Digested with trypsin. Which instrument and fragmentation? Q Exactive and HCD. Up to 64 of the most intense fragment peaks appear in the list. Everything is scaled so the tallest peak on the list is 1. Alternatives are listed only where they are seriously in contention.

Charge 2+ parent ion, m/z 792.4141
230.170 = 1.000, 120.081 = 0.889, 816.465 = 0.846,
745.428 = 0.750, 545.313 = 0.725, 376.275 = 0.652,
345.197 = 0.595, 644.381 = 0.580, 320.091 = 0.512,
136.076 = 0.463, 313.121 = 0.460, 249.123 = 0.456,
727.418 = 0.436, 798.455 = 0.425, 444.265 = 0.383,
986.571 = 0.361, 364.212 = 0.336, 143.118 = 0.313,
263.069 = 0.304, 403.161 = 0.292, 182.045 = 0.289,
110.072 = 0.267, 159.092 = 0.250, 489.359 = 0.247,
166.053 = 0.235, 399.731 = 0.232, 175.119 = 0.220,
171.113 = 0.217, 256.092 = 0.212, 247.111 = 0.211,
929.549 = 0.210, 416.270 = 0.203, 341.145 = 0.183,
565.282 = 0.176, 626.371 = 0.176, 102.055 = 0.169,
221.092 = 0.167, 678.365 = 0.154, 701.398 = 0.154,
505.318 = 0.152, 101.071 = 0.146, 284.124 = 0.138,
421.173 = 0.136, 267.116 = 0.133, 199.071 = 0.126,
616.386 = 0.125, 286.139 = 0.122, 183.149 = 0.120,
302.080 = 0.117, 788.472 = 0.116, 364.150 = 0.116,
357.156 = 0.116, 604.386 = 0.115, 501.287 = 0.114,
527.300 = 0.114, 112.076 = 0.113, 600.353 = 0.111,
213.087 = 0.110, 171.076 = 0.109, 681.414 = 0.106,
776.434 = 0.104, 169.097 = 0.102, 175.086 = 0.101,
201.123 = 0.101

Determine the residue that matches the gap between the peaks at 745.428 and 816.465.
The residue matching the gap of 71.037 is alanine (A), residue mass 71.037.

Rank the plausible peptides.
{"[TMT6plex]-DVTVTAIGIGDM[Oxidation]F": 0.99}

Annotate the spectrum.
| m/z | ion |
|---|---|
| 313.12 | y2+ |
| 345.20 | b1+ |
| 444.27 | b2+ |
| 545.31 | b3+ |
| 644.38 | b4+ |
| 745.43 | b5+ |
| 816.47 | b6+ |
| 929.55 | b7+ |
| 986.57 | b8+ |
| 249.12 | y2-CH4SO+ |
| 364.15 | y3-CH4SO+ |
| 421.17 | y4-CH4SO+ |
| 527.30 | b3-H2O+ |
| 626.37 | b4-H2O+ |
| 727.42 | b5-H2O+ |
| 798.46 | b6-H2O+ |
| 416.27 | a2+ |
| 616.39 | a4+ |
| 788.47 | a6+ |
| 143.12 | internal-IG-CO |
| 171.11 | internal-IG |
| 201.12 | internal-VT |
| 263.07 | internal-DM[Oxidation] |
| 286.14 | internal-IGD |
| 320.09 | internal-GDM[Oxidation] |
| 120.08 | immonium F |
| 230.17 | intact tag |

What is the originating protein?
Collagen alpha-2(VI) chain (COL6A2, P12110), residues 751 to 763.

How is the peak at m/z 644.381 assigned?
Ion: b4+. m/z: 644.381. Corresponds to the first 4 residues (DVTV), charge 1+.

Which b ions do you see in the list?
b1, b2, b3, b4, b5, b6, b7 and b8.